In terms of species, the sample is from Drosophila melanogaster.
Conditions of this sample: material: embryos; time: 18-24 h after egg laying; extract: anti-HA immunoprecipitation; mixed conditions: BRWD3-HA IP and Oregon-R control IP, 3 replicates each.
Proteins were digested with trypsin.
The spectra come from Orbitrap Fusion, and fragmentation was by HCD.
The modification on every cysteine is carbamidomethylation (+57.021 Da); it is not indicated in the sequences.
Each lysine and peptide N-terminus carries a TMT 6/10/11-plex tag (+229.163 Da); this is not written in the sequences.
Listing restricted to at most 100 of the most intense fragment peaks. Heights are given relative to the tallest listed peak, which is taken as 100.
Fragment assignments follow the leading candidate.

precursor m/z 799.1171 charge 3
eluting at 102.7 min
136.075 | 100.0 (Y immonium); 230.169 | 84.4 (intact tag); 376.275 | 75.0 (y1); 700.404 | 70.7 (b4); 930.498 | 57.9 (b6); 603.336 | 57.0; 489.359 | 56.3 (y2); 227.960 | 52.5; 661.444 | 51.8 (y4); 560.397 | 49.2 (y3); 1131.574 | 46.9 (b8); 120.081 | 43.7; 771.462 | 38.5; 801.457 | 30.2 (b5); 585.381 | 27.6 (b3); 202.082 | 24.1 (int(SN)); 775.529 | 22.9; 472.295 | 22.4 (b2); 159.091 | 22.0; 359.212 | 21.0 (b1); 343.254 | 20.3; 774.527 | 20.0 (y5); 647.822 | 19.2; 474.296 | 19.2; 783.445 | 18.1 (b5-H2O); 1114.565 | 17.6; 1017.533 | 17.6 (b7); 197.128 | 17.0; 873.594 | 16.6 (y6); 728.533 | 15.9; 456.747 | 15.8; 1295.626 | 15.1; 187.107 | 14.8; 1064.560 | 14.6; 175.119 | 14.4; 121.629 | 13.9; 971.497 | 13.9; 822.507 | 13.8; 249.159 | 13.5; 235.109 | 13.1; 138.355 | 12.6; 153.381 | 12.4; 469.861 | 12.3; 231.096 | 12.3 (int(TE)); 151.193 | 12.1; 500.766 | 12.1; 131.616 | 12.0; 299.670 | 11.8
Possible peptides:
1) ELIDTESNYLDVLTALK	very strong
Modifications: only the fixed ones
Error: -0.2 ppm
Backbone bonds with an ion: 14 of 16
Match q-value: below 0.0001
Species: Drosophila melanogaster